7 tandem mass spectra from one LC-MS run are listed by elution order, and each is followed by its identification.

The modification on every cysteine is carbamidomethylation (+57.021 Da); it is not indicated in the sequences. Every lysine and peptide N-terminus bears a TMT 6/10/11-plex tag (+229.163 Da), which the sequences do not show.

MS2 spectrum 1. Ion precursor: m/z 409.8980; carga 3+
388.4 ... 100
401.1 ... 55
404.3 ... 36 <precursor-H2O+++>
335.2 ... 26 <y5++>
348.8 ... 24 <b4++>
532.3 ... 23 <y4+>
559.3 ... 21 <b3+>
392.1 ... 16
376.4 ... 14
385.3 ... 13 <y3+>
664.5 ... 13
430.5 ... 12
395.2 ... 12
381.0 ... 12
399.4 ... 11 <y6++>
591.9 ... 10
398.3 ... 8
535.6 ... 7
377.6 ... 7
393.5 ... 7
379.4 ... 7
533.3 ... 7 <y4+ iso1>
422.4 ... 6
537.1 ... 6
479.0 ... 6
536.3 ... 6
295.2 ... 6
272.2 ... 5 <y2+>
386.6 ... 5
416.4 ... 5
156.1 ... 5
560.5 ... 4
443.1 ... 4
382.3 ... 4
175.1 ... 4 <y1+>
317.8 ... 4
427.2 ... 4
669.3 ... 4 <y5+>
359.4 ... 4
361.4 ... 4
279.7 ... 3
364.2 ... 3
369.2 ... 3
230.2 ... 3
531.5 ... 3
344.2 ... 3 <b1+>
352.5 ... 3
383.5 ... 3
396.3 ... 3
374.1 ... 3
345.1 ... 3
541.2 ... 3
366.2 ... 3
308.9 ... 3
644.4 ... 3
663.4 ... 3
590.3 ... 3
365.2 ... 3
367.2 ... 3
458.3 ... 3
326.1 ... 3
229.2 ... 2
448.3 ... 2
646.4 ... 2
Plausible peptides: {"NSQHFLPR": "99%"}
PTMs: only the fixed ones; Bond coverage: 7 of 7; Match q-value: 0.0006; Precursor neutral mass: 1226.672 Da; Order not fixed by the main ion series: none

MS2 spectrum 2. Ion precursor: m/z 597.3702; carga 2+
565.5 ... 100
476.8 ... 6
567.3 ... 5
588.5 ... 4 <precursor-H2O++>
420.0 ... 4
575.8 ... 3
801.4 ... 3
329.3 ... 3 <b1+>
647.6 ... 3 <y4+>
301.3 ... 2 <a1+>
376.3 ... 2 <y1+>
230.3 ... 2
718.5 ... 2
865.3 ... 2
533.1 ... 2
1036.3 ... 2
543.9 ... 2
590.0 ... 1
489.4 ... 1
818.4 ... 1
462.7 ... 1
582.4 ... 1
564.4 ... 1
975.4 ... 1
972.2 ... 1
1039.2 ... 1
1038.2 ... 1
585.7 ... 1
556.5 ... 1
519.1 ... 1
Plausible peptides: {"VM[+15.9949]AGTLK": "90%"}
PTMs: oxidation on M2; Bond coverage: 3 of 6; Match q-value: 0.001; Precursor neutral mass: 1192.726 Da; Order not fixed by the main ion series: M2-A3, G4-L6

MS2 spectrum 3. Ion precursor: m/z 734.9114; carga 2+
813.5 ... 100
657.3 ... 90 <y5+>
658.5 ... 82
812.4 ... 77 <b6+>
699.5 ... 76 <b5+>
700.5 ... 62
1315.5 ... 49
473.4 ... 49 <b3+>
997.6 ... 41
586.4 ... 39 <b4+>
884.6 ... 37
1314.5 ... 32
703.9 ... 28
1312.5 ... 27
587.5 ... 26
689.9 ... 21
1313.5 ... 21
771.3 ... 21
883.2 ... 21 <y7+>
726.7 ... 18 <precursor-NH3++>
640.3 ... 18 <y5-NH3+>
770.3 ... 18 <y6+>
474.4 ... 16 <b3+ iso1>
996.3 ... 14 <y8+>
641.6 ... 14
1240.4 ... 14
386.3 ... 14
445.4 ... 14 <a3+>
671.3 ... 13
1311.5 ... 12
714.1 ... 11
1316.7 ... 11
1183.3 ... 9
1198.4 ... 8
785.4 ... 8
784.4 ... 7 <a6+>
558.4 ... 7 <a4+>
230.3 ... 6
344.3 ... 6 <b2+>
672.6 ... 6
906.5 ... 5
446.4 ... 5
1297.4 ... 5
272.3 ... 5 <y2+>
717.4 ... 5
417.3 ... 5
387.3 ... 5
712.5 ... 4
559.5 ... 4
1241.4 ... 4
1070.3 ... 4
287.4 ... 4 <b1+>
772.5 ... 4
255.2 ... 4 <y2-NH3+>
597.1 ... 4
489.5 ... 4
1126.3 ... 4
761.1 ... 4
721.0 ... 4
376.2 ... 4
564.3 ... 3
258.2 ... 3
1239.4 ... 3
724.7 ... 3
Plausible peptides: {"GGEILIPCQPR": "99%"}
PTMs: only the fixed ones; Bond coverage: 7 of 10; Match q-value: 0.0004; Precursor neutral mass: 1467.808 Da; Order not fixed by the main ion series: P7-Q9, P10-R11

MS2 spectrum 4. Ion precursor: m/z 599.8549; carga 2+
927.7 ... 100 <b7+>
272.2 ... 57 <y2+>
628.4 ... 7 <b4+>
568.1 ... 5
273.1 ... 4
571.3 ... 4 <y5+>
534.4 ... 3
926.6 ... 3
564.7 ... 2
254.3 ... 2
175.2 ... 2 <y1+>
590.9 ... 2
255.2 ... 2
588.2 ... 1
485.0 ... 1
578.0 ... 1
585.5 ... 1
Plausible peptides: {"ALVDLADPR": "90%"}
PTMs: only the fixed ones; Bond coverage: 3 of 8; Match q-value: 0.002; Precursor neutral mass: 1197.695 Da; Order not fixed by the main ion series: A1-D4, L5-D7

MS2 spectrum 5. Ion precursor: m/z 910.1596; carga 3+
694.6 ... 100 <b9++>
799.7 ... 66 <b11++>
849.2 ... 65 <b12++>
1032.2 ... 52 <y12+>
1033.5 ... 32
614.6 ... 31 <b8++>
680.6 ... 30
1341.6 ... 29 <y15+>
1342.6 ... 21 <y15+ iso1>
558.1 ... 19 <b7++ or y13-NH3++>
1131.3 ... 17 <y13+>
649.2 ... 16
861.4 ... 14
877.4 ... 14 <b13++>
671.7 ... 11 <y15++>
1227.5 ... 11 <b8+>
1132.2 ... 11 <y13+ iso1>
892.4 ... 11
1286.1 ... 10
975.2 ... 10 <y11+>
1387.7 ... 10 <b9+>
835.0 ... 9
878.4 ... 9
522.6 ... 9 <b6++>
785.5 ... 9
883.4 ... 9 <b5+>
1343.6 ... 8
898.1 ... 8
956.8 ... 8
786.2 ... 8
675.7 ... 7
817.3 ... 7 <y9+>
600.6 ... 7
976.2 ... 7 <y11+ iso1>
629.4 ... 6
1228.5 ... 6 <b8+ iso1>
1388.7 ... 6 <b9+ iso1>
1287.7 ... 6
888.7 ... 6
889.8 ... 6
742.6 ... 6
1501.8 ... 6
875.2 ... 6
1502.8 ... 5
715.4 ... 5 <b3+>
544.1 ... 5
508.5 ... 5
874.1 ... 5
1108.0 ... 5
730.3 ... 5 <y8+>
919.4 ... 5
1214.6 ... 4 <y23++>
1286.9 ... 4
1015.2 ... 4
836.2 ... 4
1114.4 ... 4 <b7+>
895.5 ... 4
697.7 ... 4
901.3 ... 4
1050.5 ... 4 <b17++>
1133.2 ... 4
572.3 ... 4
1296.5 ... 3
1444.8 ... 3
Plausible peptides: {"AGKPACALCPLVGGTSTGGPATAR": "99%"}
PTMs: only the fixed ones; Bond coverage: 13 of 23; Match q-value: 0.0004; Precursor neutral mass: 2727.457 Da; Order not fixed by the main ion series: G2-K3, P4-A5, P10-L11, G14-T15, G18-R24

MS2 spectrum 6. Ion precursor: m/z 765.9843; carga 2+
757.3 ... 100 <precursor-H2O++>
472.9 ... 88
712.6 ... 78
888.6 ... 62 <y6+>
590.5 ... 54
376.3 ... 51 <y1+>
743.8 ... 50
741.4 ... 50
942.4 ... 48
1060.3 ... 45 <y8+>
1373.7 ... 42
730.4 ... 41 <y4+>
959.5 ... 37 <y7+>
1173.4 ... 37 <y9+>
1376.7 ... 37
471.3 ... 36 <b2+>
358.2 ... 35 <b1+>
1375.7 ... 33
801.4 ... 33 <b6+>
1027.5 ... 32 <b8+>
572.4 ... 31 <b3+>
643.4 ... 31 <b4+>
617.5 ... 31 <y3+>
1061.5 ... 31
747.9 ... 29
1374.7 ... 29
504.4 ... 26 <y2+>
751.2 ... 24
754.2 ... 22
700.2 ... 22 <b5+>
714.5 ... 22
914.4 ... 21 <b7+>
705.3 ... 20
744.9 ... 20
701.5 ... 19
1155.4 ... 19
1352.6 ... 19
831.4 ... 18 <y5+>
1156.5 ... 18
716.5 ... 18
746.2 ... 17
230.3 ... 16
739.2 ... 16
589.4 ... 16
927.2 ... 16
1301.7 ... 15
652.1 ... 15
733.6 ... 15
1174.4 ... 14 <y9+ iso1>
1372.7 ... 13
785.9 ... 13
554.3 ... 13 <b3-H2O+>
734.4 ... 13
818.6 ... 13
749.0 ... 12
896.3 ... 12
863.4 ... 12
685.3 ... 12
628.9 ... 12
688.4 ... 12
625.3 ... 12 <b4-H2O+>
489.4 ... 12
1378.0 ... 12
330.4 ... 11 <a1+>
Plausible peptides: {"QLTAGTLLQK": "99%"}
PTMs: only the fixed ones; Bond coverage: 9 of 9; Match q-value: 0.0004; Precursor neutral mass: 1529.954 Da; Order not fixed by the main ion series: none

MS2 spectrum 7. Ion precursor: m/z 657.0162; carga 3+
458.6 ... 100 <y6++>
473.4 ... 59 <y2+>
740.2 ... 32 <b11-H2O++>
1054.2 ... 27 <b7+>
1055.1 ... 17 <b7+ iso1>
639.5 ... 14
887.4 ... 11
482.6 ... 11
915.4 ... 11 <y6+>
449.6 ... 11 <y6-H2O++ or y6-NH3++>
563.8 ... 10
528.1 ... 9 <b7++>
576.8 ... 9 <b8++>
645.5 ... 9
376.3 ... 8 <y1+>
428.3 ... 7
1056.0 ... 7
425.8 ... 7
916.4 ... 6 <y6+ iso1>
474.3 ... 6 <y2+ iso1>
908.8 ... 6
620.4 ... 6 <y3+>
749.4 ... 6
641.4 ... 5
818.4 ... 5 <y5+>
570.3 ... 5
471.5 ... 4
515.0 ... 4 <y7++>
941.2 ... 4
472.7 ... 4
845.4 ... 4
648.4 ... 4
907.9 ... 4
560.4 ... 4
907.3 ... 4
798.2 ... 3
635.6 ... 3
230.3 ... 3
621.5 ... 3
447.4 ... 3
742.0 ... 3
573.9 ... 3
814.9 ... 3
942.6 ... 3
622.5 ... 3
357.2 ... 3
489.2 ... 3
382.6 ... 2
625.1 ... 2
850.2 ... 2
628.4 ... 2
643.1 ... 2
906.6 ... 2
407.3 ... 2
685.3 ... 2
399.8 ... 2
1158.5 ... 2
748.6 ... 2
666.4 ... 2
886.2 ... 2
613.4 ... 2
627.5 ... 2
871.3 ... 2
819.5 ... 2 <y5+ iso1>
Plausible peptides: {"M[+15.9949]GPSYCLPPTFPK": "99%"}
PTMs: oxidation on M1; Bond coverage: 6 of 12; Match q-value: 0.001; Precursor neutral mass: 1968.027 Da; Order not fixed by the main ion series: M1-C6, P9-T10

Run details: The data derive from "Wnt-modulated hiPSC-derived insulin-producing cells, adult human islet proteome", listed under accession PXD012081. The sample was taken from Homo sapiens. Cells and islets lysed, FASP digestion, TMT 11-plex labelling, offline basic pH reversed-phase fractionation into 12 fractions; nanoLC (Accucore C18, 2.5 h gradient) on Orbitrap Fusion with multi-notch SPS-MS3 quantification. Conditions of this sample: run type: fraction series; material: hiPSC-derived pancreatic endocrine cells and adult pancreatic islets (mixed in TMT pool); extract: basic pH reversed-phase peptide fraction. Cleavage enzyme: trypsin. Instrument used: Orbitrap Fusion. Fragmentation used: CID. Low-resolution MS/MS; allow 0.5 m/z on fragment masses.